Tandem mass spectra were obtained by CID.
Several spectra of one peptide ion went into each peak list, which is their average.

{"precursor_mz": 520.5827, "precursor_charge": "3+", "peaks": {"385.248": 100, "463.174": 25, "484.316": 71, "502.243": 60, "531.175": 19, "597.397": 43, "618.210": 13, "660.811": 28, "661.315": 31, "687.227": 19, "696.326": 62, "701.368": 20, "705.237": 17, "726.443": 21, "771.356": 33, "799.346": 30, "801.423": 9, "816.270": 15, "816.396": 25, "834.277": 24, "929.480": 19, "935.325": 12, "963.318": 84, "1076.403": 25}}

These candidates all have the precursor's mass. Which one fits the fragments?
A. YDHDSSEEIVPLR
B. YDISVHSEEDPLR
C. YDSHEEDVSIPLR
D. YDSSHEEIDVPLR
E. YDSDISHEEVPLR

Which one? A, YDHDSSEEIVPLR. Matched b and y ion counts: 10 for A, 1 for B, 1 for C, 3 for D and 3 for E.

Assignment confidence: 99%
Fragment ions: y3 (385.248); y4 (484.316); b4 (531.175); y5 (597.397); b5 (618.210); b6-H2O (687.227); b6 (705.237); y6 (726.443); b7-H2O (816.270); b7 (834.277); a8 (935.325); b8 (963.318); b9 (1076.403)